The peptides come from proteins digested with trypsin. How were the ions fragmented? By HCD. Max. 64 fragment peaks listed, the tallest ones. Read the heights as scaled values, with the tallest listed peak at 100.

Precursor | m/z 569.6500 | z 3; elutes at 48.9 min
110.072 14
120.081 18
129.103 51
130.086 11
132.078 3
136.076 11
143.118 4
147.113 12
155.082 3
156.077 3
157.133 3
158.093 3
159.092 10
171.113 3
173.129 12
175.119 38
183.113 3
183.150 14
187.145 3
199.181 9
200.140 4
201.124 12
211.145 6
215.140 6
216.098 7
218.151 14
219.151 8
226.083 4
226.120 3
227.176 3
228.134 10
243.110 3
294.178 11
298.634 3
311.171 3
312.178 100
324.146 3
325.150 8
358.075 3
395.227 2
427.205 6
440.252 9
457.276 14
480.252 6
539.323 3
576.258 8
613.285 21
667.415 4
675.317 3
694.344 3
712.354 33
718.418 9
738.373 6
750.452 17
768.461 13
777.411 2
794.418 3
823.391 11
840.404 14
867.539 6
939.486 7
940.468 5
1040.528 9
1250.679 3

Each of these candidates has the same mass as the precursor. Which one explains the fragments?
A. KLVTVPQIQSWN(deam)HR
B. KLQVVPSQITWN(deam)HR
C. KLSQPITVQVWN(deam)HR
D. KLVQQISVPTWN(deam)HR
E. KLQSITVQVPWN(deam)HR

C

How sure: 0.99
What each peak is:
y1	175.119
y2	312.178
y3	427.205
y4	613.285
y5	712.354
y6	840.404
y7	939.486
y8	1040.528
y10	1250.679
b4	457.276
b6	667.415
b7	768.461
b8	867.539
y1-NH3	158.093
y4-NH3 2+	298.634
y6-NH3	823.391
b4-NH3	440.252
b7-H2O	750.452
b10-NH3 2+	539.323
int LS-CO	173.129
int LS-H2O	183.113
int PI-CO	183.150
int IT-CO	187.145
int VQ-CO	200.140
int LS	201.124
int PI	211.145
int IT	215.140
int SQ	216.098
int QP	226.120
int VQ	228.134
Imm-H	110.072
Imm-W	159.092